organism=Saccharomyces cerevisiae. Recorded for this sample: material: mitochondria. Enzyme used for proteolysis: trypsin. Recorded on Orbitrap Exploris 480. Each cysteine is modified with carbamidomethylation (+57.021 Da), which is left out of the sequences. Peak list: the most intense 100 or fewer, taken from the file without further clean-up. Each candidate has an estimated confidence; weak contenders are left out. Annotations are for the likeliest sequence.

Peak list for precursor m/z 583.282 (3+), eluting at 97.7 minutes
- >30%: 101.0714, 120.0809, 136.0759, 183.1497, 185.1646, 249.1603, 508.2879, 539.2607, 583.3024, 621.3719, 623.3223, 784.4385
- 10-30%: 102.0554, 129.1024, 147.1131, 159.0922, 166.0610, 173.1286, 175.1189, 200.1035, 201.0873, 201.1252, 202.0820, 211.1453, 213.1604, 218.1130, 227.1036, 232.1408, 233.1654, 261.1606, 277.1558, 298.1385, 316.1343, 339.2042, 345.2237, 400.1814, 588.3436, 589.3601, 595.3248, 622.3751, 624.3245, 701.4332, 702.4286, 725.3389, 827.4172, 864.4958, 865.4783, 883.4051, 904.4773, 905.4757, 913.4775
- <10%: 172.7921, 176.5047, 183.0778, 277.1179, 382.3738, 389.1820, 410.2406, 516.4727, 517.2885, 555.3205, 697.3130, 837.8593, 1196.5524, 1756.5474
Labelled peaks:
175.12  y1
232.14  y2
345.22  y3
508.29  y4
621.37  y5
784.44  y6
913.48  y7
277.16  b2
249.16  a2
102.06  imm E
136.08  imm Y
622.38  y5 M+1
Shortlist: {"IYTGGDNNEYIYIGR": 0.99}
Mods: none; Formula: C78H114N20O26; Monoisotopic mass: 1746.8213 Da; Share of listed intensity explained: 34%; Backbone bonds with an ion: 8 of 14; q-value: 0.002; Source protein: Accumulation of dyads protein 2 (ADY2, P25613); Protein's organism: Saccharomyces cerevisiae